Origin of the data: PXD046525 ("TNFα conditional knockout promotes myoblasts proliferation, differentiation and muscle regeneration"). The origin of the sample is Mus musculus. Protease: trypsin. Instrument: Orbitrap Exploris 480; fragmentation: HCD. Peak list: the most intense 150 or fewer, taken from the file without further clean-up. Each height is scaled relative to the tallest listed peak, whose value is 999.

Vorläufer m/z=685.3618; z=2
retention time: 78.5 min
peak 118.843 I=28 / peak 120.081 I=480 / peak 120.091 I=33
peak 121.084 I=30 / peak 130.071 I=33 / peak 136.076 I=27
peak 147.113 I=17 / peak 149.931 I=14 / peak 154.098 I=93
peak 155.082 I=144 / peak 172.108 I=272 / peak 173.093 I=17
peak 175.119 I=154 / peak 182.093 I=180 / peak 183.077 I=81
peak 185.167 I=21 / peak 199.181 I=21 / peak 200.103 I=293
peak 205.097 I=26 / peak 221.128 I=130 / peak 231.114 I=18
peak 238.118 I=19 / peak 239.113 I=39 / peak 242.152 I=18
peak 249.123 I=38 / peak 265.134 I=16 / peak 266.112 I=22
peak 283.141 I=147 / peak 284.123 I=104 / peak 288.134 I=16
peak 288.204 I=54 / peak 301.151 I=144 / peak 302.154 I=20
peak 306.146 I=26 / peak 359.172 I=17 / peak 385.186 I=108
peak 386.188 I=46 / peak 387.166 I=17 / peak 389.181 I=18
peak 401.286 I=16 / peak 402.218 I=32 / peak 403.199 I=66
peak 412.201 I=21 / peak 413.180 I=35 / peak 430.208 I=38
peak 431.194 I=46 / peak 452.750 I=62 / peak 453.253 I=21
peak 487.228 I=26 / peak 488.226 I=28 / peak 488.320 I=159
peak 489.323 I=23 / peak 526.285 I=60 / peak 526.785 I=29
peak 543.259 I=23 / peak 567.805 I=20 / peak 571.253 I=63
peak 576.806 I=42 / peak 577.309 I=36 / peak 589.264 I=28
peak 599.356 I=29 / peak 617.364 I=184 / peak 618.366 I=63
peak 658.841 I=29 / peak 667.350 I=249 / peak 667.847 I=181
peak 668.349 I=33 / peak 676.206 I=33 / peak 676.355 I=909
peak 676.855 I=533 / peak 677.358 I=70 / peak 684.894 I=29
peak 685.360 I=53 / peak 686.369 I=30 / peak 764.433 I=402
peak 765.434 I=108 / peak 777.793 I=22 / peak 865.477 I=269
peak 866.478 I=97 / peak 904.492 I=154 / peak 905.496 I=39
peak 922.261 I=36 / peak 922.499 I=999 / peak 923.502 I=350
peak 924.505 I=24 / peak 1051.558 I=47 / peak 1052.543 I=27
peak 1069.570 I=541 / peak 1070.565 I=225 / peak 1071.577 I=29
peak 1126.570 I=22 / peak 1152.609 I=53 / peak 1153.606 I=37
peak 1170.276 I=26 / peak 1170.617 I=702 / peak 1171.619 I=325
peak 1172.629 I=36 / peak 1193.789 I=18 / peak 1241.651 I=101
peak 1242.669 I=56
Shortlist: {"QATFGTFESLLR": 0.99}
Error: +3.9 ppm; Matched intensity: 85%; Bonds covered: 11 of 11; From protein: Cytoskeleton-associated protein 4 (Ckap4, Q8BMK4); Location: 145-156; Taxon: Mus musculus; Precursor neutral mass: 1368.709 Da; Peptide ends: one end was not made by the enzyme; Stretches of unproven order: none
Labelled peaks:
175.119 y1
288.204 y2
401.286 y3
488.320 y4
617.364 y5
764.433 y6
865.477 y7
922.499 y8
1069.570 y9
1170.617 y10
1241.651 y11
200.103 b2
301.151 b3
599.356 y5-H2O
904.492 y8-H2O
452.750 y8-H2O++
1051.558 y9-H2O
1052.543 y9-NH3
526.285 y9-H2O++
1152.609 y10-H2O
576.806 y10-H2O++
182.093 b2-H2O
183.077 b2-NH3
283.141 b3-H2O
284.123 b3-NH3
430.208 b4-H2O
431.194 b4-NH3
487.228 b5-H2O
589.264 b6-NH3
172.108 a2
676.355 precursor-H2O++
685.360 precursor++
155.082 internal AT-H2O
173.093 internal AT
205.097 internal FG
221.128 internal TF-CO
231.114 internal TF-H2O
249.123 internal TF
288.134 internal TFG-H2O
306.146 internal TFG
120.081 Imm-F
121.084 Imm-F M+1
302.154 b3 M+1
453.253 y8-H2O++ M+1
489.323 y4 M+1
526.785 y9-H2O++ M+1
577.309 y10-H2O++ M+1
618.366 y5 M+1
676.855 precursor-H2O++ M+1
677.358 precursor-H2O++ M+2
765.434 y6 M+1
866.478 y7 M+1
905.496 y8-H2O M+1
923.502 y8 M+1
924.505 y8 M+2
1070.565 y9 M+1
1071.577 y9 M+2
1153.606 y10-H2O M+1
1171.619 y10 M+1
1172.629 y10 M+2